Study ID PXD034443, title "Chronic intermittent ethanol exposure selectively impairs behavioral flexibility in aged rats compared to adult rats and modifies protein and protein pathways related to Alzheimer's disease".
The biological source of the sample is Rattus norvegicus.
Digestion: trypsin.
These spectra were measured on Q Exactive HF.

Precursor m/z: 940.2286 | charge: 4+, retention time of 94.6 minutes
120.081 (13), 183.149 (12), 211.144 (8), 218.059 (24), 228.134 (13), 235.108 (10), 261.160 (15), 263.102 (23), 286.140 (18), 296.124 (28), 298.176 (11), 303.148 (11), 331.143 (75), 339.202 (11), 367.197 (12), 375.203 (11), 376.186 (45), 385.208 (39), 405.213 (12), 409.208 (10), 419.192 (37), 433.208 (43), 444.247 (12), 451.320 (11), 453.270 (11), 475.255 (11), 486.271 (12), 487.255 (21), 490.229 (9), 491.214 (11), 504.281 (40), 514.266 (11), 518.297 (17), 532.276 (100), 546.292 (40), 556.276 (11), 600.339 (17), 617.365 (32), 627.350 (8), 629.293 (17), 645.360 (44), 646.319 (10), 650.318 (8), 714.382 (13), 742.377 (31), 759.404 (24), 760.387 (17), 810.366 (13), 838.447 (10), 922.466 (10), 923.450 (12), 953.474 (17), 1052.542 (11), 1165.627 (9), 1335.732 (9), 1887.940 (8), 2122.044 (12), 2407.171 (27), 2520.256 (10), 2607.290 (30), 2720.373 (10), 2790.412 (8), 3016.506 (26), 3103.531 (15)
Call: C[Carbamidomethyl]GLLPISPEALSLGEVAYHDYHGILVDEEEK[TMTpro] (fairly confident, 90%)
PTMs: carbamidomethylation on C1 and a TMTpro tag on K31 | Monoisotopic mass: 3756.8881 Da | Mass error: -0.8 ppm | Explained intensity: 24%
Annotated peaks:
  218.059 b2+
  286.140 GEV internal
  298.176 PIS internal
  303.148 a3+
  331.143 b3+
  451.320 y1+
  838.447 b8+
  953.474 y5+
  1052.542 y6+
  1165.627 y7+
  1335.732 y9+
  1887.940 y13+
  2122.044 y15+
  2407.171 y18+
  2520.256 y19+
  2607.290 y20+
  2720.373 y21+